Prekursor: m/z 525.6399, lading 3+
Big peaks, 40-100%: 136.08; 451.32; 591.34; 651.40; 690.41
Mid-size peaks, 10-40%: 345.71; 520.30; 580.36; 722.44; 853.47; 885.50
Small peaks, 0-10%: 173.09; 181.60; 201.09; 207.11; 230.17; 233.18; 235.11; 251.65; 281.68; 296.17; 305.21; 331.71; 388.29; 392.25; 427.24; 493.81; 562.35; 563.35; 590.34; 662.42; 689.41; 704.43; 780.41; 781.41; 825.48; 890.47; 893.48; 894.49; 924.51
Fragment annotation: y_1 at 451.32; y_2 at 580.36; y_3 at 651.40; y_4 at 722.44; y_5 at 885.50; b_1 at 392.25; b_2 at 520.30; b_3 at 591.34; b_4 at 690.41; b_5 at 853.47; b_6 at 924.51; y_2-H2O at 562.35; y_2-H2O++ at 281.68; y_4-H2O at 704.43; a_3 at 563.35; a_4 at 662.42; a_5 at 825.48; internal AE-CO at 173.09; internal AE at 201.09; internal YA-CO at 207.11; internal YA at 235.11; immonium Y at 136.08; cleaved tag at 305.21
Putative peptide: (+304.21)-SQAVYAAEK(+304.21) - 99%
Molecular formula: C58[13C]14H117N13[15N]4O21
Theoretical neutral mass: 1573.8961 Da
Precursor error: +1.1 ppm
Share of listed intensity explained: 89%
Bonds covered: 8 of 8
Protein match: Cysteine and glycine-rich protein 1 (Csrp1, P97315)
Residues: 123-131
Protein's organism: Mus musculus
Peptide ends: one end was not made by the enzyme
Residues the ladder does not order: none

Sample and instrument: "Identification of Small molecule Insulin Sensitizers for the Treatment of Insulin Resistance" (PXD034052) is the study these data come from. Sampled organism(s): Mus musculus. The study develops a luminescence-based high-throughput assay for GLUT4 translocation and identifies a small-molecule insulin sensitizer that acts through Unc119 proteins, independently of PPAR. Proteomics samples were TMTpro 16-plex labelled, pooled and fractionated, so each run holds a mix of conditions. Conditions of this sample: multiplex: pooled TMTpro-16plex channels of mixed experimental conditions. Proteins were subjected to digestion with trypsin. Precursors were fragmented using HCD; instrument: Orbitrap Eclipse.